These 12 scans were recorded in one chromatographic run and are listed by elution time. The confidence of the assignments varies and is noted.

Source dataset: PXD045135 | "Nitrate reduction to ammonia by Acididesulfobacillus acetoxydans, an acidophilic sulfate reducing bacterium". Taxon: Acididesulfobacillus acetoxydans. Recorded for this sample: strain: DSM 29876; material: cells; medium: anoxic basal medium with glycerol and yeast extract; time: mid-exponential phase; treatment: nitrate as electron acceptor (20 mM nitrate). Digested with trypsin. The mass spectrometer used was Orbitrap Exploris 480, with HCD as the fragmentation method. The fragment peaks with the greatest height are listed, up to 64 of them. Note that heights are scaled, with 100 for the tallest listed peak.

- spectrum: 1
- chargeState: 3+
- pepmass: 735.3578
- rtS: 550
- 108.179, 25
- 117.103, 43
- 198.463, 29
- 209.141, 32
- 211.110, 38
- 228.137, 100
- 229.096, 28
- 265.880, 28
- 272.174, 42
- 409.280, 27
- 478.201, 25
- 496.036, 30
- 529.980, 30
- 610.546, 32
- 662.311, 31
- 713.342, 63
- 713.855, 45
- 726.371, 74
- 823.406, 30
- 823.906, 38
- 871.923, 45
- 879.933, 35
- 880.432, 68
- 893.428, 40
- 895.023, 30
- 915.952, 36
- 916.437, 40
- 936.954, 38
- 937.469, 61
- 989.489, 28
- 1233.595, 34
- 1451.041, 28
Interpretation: unknown

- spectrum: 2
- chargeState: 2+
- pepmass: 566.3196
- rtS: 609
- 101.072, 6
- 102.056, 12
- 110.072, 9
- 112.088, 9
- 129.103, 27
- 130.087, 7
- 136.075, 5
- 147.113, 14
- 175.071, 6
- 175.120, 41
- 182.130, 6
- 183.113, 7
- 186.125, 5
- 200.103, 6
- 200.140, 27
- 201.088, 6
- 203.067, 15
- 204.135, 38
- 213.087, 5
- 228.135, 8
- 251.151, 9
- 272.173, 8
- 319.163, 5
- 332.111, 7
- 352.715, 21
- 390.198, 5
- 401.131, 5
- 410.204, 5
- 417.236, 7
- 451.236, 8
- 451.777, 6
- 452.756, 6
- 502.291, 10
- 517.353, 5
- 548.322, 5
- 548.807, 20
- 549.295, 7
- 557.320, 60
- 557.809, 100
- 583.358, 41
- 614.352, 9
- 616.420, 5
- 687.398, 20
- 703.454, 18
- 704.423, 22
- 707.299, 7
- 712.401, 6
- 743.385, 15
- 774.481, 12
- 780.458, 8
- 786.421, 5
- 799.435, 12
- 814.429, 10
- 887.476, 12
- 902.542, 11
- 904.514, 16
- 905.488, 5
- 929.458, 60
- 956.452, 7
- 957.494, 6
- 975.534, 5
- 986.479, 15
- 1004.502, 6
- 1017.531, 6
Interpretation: unidentified
Some peaks fit a peptide that may have been co-isolated: GRVLGMEADGK/2 at m/z 566.80, with 147.113 y1 | 204.135 y2 | 319.163 y3 | 390.198 y4 | 707.299 y7 | 743.385 b7 | 814.429 b8 | 986.479 b10

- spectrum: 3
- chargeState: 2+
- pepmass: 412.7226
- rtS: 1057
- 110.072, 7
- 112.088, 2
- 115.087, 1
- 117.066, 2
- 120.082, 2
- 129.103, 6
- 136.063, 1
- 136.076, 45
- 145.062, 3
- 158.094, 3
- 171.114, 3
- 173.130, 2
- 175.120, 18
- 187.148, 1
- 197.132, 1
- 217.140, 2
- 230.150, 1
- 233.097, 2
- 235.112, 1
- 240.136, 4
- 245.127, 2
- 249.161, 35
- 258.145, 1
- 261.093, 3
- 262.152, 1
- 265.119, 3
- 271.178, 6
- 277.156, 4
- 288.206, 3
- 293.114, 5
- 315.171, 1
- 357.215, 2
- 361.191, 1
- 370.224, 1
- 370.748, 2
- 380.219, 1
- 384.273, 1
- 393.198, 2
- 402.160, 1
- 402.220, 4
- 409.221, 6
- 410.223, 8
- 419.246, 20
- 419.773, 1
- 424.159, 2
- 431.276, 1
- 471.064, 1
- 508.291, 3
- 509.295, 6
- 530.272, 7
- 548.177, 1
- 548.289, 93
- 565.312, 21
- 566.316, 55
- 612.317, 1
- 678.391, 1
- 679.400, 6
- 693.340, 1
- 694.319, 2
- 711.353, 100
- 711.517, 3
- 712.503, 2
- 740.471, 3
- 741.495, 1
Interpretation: unassigned
Some peaks fit a peptide that may have been co-isolated: GSIGVFSR/2 at m/z 411.73, with 145.062 b2 | 175.120 y1 | 258.145 b3 | 262.152 y2 | 409.221 y3 | 508.291 y4 | 565.312 y5 | 678.391 y6

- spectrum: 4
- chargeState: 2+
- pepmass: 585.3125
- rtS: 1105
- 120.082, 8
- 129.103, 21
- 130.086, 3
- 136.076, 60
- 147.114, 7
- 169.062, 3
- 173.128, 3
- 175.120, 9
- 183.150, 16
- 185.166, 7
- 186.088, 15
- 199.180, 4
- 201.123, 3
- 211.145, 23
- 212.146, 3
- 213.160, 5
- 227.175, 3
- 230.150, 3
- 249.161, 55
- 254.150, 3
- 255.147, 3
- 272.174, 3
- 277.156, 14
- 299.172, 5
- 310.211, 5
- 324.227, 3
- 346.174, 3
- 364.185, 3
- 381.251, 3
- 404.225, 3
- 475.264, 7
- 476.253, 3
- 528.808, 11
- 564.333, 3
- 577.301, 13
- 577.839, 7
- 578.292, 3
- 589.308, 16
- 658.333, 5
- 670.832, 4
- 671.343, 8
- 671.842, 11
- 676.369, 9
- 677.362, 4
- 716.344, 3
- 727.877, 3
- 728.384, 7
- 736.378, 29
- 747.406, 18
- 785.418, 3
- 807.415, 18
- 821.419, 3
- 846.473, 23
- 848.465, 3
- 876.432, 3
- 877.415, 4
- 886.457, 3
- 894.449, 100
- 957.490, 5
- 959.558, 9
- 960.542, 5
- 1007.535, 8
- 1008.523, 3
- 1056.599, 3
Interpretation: no confident match
Some peaks fit a peptide that may have been co-isolated: YLSAFNAQTR/2 at m/z 585.80, with 175.120 y1 | 277.156 b2 | 364.185 b3 | 404.225 y3 | 475.264 y4 | 589.308 y5 | 736.378 y6 | 807.415 y7 | 894.449 y8

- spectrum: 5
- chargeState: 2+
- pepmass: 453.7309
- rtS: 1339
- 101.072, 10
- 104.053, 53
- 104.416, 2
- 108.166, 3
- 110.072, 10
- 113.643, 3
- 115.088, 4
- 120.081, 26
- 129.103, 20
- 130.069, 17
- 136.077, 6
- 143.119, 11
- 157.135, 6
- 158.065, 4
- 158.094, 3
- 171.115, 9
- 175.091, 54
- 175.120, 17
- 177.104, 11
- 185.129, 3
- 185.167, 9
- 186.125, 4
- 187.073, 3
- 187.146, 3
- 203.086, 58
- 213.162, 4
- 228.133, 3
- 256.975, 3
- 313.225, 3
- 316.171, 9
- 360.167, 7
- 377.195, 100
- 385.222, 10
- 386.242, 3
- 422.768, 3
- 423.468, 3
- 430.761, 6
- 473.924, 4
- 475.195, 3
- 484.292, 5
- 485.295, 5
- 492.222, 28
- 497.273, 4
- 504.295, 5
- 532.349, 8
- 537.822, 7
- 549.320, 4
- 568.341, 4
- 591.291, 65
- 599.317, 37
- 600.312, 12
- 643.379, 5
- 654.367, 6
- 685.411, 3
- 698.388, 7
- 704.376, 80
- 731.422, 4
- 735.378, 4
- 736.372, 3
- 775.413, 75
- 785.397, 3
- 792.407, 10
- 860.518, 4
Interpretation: no confident match

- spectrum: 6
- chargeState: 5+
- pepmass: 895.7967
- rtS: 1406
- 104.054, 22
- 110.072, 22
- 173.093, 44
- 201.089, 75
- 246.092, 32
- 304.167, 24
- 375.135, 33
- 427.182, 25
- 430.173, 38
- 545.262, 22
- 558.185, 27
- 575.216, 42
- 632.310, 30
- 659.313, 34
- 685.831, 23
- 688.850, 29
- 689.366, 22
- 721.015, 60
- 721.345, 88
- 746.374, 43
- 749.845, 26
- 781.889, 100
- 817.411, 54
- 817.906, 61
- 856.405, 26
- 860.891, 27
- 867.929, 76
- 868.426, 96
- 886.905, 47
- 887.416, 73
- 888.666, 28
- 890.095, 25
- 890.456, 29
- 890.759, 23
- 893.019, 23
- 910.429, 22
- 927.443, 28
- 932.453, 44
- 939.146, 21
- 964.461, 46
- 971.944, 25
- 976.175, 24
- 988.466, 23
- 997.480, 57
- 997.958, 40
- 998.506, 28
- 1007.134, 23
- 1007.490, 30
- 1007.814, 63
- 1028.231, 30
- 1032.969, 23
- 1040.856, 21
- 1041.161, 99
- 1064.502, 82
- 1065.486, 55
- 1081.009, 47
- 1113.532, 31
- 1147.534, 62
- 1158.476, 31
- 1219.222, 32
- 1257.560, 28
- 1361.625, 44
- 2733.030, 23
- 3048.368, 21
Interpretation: none found

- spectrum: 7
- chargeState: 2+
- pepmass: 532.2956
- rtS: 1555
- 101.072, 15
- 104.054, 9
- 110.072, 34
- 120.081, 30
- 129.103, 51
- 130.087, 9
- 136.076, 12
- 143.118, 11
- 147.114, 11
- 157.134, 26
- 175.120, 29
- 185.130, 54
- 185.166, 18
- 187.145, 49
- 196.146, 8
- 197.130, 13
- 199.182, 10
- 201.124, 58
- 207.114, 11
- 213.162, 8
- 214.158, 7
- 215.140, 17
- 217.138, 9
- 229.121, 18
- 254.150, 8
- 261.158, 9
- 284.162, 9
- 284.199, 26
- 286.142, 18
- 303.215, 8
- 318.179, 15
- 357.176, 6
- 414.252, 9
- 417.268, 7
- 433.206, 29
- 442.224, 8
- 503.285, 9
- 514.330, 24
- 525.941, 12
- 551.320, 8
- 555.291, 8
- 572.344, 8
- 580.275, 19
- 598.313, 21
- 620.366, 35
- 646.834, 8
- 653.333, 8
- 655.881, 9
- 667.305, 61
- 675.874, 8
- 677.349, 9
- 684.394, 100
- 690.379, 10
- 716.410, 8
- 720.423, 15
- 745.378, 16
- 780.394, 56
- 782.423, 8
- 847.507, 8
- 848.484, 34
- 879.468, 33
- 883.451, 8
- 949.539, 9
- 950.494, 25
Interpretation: not identified

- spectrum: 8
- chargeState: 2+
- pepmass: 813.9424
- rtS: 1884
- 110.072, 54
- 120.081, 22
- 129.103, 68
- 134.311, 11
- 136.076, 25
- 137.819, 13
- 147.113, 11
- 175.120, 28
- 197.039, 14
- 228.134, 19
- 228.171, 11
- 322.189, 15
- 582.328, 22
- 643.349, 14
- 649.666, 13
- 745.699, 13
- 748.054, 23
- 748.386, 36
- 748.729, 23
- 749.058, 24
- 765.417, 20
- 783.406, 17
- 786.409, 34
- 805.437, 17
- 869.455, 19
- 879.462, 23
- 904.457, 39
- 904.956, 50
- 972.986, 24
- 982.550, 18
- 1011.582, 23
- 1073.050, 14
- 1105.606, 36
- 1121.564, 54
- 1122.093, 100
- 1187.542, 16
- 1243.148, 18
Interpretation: unassigned

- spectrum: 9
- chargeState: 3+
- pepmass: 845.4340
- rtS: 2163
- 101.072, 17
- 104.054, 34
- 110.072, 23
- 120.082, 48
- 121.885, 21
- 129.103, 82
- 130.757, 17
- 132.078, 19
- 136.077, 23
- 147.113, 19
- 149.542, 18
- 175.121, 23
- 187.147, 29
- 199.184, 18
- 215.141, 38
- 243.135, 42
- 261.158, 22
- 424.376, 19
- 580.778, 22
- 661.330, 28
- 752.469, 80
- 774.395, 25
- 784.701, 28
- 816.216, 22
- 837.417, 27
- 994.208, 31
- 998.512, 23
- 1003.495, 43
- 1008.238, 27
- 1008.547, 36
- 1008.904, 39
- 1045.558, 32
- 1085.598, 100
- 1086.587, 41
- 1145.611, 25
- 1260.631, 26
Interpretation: no confident match

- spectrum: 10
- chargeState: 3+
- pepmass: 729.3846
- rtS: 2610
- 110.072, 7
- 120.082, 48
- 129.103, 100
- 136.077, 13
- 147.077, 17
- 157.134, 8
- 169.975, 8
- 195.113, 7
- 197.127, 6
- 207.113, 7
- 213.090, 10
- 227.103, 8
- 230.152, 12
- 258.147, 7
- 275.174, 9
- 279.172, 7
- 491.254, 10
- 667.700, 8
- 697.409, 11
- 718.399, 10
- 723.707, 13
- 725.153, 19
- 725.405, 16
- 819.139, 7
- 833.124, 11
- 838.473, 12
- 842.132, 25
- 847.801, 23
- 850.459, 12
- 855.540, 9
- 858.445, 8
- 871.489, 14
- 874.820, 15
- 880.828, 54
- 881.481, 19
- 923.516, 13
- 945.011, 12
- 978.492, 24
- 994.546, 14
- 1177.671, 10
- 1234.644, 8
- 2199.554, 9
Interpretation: not identified

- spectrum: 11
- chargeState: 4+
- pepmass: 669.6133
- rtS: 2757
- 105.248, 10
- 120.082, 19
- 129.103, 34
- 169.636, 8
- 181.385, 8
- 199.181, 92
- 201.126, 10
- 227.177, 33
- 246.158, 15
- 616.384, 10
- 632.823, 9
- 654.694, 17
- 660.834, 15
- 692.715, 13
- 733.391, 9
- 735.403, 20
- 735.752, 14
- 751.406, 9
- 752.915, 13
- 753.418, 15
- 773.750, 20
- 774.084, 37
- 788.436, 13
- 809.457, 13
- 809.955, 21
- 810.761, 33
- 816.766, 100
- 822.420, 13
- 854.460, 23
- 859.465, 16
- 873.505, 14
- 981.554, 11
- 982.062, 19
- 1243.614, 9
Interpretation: no reliable match

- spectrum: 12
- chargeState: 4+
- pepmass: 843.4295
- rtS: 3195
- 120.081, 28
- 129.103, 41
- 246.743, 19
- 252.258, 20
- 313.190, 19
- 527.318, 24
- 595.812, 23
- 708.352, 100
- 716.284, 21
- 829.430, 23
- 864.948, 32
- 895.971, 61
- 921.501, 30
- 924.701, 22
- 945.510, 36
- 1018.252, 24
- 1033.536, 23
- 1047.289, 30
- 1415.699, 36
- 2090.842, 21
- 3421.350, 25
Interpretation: KFAMGEPTPYLVNKTMFLMFFEQSTRTR
Probability correct: 60%
Explained peaks: 1415.699 y11 | 708.352 y11^2+ | 120.081 immonium F